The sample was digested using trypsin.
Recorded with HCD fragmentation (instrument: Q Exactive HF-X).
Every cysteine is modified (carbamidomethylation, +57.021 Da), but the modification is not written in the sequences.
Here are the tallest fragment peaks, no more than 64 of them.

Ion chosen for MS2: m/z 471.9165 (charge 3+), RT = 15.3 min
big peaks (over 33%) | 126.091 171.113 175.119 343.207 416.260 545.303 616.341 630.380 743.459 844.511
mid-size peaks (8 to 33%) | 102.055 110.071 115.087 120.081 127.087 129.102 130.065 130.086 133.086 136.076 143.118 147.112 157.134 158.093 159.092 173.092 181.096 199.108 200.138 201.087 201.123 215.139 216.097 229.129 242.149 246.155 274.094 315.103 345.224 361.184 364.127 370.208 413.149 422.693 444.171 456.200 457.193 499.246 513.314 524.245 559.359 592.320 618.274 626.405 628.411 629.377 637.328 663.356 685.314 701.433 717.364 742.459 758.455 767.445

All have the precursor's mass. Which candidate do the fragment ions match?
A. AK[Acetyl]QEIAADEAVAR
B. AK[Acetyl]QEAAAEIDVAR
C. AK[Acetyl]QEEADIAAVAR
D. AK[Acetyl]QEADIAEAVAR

Chosen: D (AK[Acetyl]QEADIAEAVAR). b and y ions matched: 8 for A, 6 for B, 7 for C and 10 for D.

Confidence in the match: very high
Peaks accounted for: imm. E = 102.055 | imm. K(ac)-NH3 = 126.091 | imm. K(ac) = 143.118 | y1-NH3 = 158.093 | y1 = 175.119 | y2-NH3 = 229.129 | b2 = 242.149 | y2 = 246.155 | y3 = 345.224 | b3 = 370.208 | y4 = 416.260 | internal QEAD = 444.171 | b4 = 499.246 | y5 = 545.303 | y6 = 616.341 | b6 = 685.314